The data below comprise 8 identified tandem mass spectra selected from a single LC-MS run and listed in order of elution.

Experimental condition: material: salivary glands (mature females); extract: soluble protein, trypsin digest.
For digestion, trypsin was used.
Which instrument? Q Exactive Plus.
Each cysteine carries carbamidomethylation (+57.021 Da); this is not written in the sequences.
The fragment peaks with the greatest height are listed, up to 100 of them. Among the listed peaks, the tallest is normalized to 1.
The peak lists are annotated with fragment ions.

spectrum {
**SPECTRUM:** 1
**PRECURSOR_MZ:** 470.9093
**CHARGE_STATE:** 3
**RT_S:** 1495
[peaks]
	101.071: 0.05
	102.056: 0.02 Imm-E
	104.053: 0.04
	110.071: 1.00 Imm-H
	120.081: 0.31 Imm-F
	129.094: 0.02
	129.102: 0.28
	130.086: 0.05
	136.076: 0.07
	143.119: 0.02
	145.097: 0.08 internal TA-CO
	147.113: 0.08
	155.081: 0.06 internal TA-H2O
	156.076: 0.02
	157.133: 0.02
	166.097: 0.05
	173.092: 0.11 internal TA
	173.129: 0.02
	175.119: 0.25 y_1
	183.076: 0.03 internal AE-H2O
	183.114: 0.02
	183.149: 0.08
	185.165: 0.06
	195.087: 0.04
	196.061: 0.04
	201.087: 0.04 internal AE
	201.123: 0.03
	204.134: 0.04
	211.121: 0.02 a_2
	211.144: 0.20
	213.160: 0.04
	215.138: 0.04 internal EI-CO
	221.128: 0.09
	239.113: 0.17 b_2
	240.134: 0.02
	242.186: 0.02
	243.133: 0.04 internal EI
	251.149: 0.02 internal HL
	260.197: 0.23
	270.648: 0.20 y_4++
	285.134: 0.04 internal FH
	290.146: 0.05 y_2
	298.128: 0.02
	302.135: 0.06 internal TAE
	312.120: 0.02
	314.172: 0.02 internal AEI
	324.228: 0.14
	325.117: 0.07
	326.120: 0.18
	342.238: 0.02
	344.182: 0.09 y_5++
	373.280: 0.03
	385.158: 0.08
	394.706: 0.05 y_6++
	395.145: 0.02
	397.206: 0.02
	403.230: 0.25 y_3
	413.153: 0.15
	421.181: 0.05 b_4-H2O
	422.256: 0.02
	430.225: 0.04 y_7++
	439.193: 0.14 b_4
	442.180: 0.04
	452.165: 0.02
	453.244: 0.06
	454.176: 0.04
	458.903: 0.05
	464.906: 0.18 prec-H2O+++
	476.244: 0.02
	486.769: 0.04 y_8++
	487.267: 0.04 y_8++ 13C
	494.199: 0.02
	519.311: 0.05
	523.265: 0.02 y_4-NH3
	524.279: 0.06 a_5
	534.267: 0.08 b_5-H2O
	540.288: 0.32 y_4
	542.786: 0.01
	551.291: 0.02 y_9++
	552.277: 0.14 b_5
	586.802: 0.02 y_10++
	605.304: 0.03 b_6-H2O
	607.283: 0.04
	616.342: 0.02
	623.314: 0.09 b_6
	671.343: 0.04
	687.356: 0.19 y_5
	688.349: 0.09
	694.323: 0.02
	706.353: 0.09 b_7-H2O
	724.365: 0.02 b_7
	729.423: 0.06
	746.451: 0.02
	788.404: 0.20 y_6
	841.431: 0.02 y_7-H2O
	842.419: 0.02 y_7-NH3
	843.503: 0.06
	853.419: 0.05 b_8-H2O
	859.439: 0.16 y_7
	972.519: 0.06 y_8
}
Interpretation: HTAEIATFHLDR, 0.99
PTMs: none; Mass error: +0.6 ppm

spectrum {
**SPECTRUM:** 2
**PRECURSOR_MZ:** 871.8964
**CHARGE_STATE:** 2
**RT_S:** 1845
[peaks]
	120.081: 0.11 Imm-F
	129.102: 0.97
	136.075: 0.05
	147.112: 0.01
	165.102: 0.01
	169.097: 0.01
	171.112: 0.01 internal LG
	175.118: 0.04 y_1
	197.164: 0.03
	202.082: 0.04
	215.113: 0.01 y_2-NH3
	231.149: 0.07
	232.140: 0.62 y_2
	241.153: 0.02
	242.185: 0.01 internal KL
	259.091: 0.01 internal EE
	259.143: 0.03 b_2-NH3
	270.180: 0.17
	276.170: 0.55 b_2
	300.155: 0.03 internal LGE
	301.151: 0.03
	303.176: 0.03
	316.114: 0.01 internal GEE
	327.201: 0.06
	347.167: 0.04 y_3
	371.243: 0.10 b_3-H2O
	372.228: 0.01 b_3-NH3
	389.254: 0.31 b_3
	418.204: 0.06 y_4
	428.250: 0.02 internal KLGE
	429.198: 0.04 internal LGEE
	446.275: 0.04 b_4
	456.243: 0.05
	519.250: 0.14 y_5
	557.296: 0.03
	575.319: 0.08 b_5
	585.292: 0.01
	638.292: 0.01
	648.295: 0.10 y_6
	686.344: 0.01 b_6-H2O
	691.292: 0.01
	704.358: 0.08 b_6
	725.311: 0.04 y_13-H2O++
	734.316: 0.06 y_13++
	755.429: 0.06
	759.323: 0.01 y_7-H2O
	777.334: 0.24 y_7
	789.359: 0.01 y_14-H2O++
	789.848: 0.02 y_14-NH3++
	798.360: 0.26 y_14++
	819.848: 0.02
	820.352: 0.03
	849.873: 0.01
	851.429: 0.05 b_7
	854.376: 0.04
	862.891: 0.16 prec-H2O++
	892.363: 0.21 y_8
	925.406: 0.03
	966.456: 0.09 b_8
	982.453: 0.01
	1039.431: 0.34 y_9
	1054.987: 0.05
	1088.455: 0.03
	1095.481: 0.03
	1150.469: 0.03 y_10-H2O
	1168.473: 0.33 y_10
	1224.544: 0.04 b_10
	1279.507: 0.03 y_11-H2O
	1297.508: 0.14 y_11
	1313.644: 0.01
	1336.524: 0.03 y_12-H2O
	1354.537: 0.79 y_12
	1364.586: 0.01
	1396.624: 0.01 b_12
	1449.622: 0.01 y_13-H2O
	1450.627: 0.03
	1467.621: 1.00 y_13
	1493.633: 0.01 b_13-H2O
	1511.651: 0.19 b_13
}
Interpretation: FKLGEEFDEETADGR, 0.99
PTMs: none; Mass error: -0.7 ppm

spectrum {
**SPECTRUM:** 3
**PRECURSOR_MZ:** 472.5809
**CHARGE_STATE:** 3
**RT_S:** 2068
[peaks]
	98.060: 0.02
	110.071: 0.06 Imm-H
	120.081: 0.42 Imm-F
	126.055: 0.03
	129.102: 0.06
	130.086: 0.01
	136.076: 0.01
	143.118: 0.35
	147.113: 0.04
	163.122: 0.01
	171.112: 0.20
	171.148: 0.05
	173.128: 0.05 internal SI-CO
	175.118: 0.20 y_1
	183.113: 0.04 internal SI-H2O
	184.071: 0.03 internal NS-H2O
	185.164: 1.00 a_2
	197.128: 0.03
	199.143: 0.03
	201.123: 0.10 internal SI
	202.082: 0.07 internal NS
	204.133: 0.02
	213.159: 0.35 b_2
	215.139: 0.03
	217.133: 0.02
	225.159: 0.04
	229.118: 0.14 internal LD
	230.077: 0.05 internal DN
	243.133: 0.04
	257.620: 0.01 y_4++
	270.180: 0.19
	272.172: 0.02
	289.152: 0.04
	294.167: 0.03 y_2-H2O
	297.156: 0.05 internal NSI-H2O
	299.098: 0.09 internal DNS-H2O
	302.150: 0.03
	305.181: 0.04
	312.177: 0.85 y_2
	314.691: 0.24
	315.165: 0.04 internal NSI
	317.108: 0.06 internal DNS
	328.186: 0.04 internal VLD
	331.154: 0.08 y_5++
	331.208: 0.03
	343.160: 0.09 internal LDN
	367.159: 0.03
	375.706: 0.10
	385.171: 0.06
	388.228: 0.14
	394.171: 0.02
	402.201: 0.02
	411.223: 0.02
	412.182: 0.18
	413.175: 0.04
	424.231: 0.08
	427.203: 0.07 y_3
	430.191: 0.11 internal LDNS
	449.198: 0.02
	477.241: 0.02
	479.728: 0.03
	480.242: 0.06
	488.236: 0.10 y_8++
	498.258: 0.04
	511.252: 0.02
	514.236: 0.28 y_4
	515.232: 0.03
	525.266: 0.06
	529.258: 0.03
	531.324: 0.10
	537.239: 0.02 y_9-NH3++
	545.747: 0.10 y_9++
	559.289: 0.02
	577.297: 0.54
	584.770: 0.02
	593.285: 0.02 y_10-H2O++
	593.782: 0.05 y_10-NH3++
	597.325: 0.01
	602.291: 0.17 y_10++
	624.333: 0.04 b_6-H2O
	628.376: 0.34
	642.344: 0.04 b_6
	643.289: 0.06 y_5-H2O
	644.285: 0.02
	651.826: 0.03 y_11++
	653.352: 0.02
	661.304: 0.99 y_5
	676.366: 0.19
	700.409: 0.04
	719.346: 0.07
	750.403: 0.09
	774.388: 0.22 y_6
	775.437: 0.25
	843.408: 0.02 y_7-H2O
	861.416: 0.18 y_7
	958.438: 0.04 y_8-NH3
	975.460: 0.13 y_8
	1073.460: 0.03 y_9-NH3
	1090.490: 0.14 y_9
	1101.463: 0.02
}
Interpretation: IVLDNSIFSDHR, 0.99
PTMs: none; Mass error: +0.3 ppm

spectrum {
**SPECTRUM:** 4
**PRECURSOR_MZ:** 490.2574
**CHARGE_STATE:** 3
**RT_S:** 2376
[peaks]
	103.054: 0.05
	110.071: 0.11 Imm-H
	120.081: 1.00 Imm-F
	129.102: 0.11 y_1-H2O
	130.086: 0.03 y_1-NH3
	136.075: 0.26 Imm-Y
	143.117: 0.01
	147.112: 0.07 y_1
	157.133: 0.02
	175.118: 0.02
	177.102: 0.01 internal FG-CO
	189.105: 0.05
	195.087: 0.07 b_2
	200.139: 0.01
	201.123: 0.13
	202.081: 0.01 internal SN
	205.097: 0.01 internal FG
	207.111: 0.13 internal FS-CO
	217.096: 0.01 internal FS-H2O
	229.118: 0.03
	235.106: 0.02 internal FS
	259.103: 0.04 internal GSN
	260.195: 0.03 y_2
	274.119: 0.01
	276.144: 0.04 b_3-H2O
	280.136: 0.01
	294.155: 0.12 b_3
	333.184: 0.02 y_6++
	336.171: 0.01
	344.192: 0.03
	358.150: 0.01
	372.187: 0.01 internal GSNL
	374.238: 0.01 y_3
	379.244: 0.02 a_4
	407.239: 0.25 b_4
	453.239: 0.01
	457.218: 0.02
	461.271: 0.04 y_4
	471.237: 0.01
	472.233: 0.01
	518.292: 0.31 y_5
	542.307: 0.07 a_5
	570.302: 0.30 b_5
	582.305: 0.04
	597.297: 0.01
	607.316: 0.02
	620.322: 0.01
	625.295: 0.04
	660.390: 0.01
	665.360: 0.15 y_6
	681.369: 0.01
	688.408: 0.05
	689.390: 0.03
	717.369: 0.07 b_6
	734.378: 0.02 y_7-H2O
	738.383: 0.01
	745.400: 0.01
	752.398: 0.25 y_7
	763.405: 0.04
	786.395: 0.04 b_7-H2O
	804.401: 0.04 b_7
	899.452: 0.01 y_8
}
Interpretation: HGVIYFSFGSNLK, 0.99
PTMs: none; Mass error: -0.5 ppm

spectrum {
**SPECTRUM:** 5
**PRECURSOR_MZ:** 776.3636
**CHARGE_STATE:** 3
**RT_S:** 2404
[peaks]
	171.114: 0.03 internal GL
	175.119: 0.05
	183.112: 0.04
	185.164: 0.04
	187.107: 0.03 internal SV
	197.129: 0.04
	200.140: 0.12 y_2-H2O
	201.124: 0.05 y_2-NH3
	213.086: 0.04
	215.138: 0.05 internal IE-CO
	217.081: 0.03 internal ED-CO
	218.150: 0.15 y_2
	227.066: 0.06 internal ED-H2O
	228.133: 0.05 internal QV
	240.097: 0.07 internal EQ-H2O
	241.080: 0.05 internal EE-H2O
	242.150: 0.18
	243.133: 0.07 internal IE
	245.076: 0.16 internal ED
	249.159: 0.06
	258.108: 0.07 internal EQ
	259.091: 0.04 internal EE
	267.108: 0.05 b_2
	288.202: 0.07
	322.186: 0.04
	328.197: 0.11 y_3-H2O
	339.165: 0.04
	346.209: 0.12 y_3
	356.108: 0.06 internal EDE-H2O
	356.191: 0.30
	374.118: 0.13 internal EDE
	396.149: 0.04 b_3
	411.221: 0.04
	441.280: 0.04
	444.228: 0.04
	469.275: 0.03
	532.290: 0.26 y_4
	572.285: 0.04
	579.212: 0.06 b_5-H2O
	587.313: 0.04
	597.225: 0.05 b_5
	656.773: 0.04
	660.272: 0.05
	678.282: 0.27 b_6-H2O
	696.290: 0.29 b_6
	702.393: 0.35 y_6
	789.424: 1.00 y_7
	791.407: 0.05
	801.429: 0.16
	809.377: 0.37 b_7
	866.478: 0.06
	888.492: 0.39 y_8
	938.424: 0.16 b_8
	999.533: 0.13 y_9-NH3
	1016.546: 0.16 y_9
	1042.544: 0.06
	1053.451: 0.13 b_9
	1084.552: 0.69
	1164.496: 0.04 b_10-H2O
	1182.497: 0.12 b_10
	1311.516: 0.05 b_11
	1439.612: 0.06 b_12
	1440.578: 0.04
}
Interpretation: EHENSVIEDEEQVSGLWQAK, 0.99
PTMs: none; Mass error: -1.0 ppm

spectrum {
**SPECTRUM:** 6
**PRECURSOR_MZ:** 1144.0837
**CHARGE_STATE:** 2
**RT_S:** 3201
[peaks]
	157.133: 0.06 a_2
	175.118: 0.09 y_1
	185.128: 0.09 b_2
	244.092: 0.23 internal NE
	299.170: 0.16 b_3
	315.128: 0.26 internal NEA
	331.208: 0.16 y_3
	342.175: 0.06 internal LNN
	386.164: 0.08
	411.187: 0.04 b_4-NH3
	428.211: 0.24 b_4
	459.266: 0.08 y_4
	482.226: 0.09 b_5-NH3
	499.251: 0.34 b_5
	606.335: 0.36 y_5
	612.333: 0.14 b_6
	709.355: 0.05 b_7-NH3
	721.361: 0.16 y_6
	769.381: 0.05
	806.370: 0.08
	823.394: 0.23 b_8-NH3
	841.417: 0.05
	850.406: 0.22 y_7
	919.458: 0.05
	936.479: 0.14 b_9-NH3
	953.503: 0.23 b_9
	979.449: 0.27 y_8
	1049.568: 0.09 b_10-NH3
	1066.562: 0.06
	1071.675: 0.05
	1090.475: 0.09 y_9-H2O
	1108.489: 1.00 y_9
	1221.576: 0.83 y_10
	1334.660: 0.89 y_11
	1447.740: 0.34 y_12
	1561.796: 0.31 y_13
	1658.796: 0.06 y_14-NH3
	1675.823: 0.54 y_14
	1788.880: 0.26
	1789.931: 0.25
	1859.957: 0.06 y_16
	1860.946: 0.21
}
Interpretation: AINEALNNLLIEEEDFQGVR, 0.99
PTMs: none; Mass error: +1.6 ppm

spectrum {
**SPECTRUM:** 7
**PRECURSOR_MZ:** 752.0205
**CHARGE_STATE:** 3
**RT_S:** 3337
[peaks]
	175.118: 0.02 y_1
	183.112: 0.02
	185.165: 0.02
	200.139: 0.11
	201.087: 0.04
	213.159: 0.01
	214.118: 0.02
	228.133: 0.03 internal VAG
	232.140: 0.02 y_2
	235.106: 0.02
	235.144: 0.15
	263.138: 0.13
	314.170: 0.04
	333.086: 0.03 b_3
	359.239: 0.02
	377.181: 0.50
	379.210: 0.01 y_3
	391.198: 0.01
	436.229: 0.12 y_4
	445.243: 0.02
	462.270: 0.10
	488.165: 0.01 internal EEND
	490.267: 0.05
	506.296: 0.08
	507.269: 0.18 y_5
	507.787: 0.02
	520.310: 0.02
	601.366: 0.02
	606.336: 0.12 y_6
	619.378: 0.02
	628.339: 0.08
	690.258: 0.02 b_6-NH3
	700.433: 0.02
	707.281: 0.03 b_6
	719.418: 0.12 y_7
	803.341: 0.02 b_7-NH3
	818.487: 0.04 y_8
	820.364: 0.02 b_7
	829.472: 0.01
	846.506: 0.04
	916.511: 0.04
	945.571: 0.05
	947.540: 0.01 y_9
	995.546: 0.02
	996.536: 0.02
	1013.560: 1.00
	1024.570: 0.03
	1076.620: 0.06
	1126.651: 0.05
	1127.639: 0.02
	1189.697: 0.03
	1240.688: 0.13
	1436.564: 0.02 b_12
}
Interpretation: DGCLNFIEENDEVLVAGFGR, 0.99
PTMs: only the fixed ones; Mass error: +1.1 ppm

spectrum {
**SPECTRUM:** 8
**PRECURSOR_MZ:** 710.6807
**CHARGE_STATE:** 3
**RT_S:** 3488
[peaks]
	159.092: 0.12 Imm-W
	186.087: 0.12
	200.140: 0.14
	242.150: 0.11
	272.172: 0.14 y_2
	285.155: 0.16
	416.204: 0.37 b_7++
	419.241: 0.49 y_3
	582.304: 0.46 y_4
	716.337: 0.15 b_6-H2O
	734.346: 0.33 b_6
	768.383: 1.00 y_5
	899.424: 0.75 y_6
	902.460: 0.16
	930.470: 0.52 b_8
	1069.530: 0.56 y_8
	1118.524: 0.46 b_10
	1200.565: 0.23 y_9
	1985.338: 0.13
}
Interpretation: TREPYSPVMGLMWYFPR, 0.99
PTMs: none; Mass error: -1.1 ppm